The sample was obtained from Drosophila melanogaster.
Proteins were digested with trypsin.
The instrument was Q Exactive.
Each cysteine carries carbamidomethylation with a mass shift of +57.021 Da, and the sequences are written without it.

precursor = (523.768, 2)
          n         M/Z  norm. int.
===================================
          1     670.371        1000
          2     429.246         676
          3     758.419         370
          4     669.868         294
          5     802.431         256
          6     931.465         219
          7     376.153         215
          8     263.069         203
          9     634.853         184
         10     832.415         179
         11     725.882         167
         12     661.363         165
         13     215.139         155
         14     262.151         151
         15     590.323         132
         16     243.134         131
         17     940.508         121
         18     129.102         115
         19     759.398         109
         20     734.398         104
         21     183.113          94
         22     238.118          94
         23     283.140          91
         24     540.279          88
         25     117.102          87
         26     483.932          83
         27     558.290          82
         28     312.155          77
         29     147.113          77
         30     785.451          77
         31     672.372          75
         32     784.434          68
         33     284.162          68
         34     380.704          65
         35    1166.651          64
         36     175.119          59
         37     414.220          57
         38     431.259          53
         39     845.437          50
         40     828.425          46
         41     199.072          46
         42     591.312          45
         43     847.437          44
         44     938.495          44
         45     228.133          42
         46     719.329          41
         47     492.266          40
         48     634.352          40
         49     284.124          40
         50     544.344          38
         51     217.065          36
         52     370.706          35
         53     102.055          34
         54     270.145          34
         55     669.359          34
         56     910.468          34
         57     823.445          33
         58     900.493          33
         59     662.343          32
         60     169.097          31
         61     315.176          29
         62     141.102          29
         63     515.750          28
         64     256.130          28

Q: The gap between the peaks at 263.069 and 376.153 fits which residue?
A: Measured gap 113.084 versus residue mass 113.084: a match to leucine or isoleucine (L/I).

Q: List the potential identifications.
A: M[Oxidation]DILEPGQK, 90%

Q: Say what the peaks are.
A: 102.055 -> imm(E); 129.102 -> y1-H2O; 147.113 -> y1; 199.072 -> b2-CH4SO; 263.069 -> b2; 312.155 -> b3-CH4SO; 376.153 -> b3; 429.246 -> y4; 540.279 -> y5-H2O; 558.290 -> y5

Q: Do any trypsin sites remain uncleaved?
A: The peptide contains none.

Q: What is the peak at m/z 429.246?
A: m/z: 429.246 | Ion: y4 | Description: the last 4 residues (PGQK), charge 1+

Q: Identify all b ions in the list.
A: b2 and b3.

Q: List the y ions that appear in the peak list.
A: y1, y4 and y5.